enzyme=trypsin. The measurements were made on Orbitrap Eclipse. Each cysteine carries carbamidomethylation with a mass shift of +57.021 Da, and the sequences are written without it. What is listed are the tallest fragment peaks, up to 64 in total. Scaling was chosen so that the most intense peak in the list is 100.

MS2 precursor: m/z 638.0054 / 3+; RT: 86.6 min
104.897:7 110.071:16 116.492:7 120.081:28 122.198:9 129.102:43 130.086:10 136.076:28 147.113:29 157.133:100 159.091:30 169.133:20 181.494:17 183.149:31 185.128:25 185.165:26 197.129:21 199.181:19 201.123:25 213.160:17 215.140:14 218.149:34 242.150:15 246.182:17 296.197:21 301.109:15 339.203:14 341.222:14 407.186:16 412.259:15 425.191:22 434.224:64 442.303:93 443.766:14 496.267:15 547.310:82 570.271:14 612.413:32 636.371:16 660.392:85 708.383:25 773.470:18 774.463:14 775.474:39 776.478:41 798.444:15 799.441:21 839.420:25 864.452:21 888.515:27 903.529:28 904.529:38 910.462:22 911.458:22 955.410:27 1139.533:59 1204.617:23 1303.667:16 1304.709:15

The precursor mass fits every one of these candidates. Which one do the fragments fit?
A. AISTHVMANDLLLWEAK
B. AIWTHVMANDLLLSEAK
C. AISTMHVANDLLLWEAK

AIWTHVMANDLLLSEAK, labeled B.

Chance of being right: 99%
Assigned peaks:
* 147.113 = y1
* 218.149 = y2
* 434.224 = y4
* 547.310 = y5
* 660.392 = y6
* 773.470 = y7
* 888.515 = y8
* 1204.617 = y11
* 864.452 = y15++
* 185.128 = b2
* 708.383 = b6
* 839.420 = b7
* 910.462 = b8
* 1139.533 = b10
* 570.271 = b10++
* 129.102 = y1-H2O
* 130.086 = y1-NH3
* 201.123 = y2-NH3
* 157.133 = a2
* 407.186 = WTH-H2O internal
* 425.191 = WTH internal
* 110.071 = imm H
* 159.091 = imm W
* 911.458 = b8 isotope